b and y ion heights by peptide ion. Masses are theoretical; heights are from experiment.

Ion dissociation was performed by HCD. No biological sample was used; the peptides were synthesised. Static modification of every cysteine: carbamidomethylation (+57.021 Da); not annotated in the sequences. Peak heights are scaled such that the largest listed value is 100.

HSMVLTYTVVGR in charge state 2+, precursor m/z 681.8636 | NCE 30
175.119 | 16 y1;
225.098 | 99 b2;
356.139 | 26 b3;
455.207 | 31 b4;
531.325 | 5 y5;
568.291 | 11 b5;
694.388 | 21 y6;
795.436 | 49 y7;
908.520 | 89 y8;
1007.588 | 60 y9;
1138.629 | 100 y10;
1225.661 | 93 y11

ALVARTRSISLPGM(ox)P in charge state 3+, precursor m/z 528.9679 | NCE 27
116.071 | 39 y1;
185.128 | 1 b2;
263.106 | 1 y2;
320.127 | 1 y3;
384.746 | 1 b7++;
417.180 | 1 y4;
484.804 | 1 b9++;
528.320 | 2 b10++;
584.862 | 24 b11++;
633.388 | 1 b12++;
661.899 | 100 b13++;
700.888 | 1 y13++;
735.417 | 81 b14++

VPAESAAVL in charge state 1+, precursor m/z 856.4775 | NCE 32
197.128 | 15 b2;
231.170 | 2 y2;
268.166 | 13 b3;
302.207 | 1 y3;
397.208 | 30 b4;
484.240 | 16 b5;
555.277 | 32 b6;
589.319 | 1 y6;
626.314 | 100 b7;
725.383 | 19 b8;
757.409 | 5 y8

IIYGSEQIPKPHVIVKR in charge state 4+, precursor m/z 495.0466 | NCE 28
175.119 | 4 y1;
227.175 | 22 b2;
303.214 | 1 y2;
307.721 | 1 y5++;
402.282 | 2 y3;
424.777 | 9 y7++;
447.260 | 1 b4;
488.824 | 2 y8++;
510.975 | 8 y13+++;
515.366 | 4 y4;
529.982 | 17 y14+++;
537.351 | 34 y9++;
584.337 | 100 y15+++;
593.893 | 10 y10++;
614.435 | 2 y5;
622.032 | 8 y16+++;
657.922 | 7 y11++;
722.443 | 4 y12++;
765.959 | 7 y13++;
794.470 | 17 y14++;
848.547 | 4 y7;
876.002 | 3 y15++;
1073.694 | 2 y9